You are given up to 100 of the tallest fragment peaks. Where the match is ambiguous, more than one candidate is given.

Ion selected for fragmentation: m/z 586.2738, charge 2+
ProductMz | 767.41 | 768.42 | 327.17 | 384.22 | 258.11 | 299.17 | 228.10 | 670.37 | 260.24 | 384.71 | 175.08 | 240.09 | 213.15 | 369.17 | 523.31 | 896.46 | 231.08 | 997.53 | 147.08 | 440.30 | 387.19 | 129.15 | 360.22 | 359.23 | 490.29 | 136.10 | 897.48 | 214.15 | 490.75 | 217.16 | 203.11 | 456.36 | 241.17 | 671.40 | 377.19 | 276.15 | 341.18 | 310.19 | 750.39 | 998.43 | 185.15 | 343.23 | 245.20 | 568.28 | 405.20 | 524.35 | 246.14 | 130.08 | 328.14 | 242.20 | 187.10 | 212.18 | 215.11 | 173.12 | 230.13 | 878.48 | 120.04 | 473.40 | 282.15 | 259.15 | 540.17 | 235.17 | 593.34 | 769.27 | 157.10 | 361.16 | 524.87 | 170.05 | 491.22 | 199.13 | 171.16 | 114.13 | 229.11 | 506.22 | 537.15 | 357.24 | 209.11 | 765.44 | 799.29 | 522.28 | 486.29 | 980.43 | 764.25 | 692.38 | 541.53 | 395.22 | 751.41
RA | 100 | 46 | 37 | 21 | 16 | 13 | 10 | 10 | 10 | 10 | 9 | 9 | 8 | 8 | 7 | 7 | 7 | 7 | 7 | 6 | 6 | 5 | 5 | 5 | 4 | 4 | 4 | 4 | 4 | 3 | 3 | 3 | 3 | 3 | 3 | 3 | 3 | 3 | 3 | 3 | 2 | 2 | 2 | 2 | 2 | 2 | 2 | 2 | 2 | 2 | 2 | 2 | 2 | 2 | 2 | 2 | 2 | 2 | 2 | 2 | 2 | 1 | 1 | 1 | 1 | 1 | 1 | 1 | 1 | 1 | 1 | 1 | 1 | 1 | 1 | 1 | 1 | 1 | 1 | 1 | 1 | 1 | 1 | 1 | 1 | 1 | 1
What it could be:
1) SSTEPFYNAR	almost certain, 99%
Modified residues: none
Calculated monoisotopic mass: 1170.5306 Da
Bond coverage: 5 of 9
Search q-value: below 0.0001
Source protein: Peptidase M24 (Nmar_1724, A9A2U3)
Protein positions: 113-122
Species: Nitrosopumilus maritimus
Fragment ions: 767.41 y6, 768.42 y6 iso1, 384.22 y6^2, 258.11 b3-H2O, 228.10 y2-H2O, 670.37 y5, 175.08 b2 or y1, 523.31 y4, 896.46 y7, 147.08 a2, 387.19 b4-H2O, 360.22 y3, 136.10 imm. Y, 897.48 y7 iso1, 671.40 y5 iso1, 377.19 a4, 276.15 b3, 750.39 y6-NH3, 343.23 y3-NH3, 524.35 y4 iso1, 361.16 y3 iso1, 751.41 y6-NH3 iso1

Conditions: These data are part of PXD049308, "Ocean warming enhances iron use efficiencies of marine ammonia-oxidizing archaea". The sample derives from Nitrosopumilus maritimus SCM1. Conditions of this sample: strain: SCM1; material: whole cells; medium: trace metal clean medium with 1 mM ammonia. Proteins were cut into peptides with trypsin. Run on Orbitrap Fusion. Fragment tolerance: 0.5 m/z.